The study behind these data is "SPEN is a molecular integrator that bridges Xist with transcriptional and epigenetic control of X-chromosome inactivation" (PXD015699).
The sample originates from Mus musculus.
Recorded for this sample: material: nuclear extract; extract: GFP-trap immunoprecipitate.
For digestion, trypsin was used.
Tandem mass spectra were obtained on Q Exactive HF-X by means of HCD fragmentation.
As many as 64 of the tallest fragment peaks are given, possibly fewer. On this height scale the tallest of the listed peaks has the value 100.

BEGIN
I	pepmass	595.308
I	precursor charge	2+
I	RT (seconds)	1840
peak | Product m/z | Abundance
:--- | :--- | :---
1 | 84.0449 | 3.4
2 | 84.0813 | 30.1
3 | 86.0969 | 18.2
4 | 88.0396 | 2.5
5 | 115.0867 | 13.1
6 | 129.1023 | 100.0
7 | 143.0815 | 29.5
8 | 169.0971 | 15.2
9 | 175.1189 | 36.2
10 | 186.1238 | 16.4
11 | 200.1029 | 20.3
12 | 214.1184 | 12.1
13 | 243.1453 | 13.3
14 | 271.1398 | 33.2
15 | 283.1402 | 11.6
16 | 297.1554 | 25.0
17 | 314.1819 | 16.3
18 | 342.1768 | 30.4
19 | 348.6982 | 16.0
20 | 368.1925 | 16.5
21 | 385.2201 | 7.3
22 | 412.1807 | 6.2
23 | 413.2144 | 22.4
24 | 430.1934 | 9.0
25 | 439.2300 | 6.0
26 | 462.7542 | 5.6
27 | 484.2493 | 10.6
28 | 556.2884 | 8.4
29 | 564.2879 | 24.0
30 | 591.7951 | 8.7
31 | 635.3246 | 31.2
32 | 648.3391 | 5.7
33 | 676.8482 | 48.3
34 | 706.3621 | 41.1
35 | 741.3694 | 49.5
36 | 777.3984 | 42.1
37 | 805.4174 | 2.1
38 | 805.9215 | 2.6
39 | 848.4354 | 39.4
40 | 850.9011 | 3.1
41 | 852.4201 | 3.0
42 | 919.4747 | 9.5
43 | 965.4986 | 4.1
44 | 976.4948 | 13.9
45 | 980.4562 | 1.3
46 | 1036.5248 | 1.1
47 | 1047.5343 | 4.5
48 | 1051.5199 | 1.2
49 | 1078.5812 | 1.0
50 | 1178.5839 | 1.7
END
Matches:
- AAAGAAAAAGGFQR, almost certain
Mods: none
Chemical formula: C50H80N18O16
Bonds covered: 9 of 13
Protein: AT-rich interactive domain-containing protein 1B (Arid1b, E9Q4N7)
Location: 467-480
Taxon: Mus musculus
Observed mass: 1188.601 Da
Assignments: 84.0449 = imm Q-NH3, 115.0867 = a2, 143.0815 = b2, 175.1189 = y1, 186.1238 = a3, 200.1029 = internal-AAG, 214.1184 = b3, 243.1453 = a4, 271.1398 = b4, 314.1819 = a5, 342.1768 = b5, 385.2201 = a6, 413.2144 = b6, 484.2493 = b7, 564.2879 = y5, 635.3246 = y6, 706.3621 = y7, 777.3984 = y8, 848.4354 = y9, 919.4747 = y10, 976.4948 = y11, 1047.5343 = y12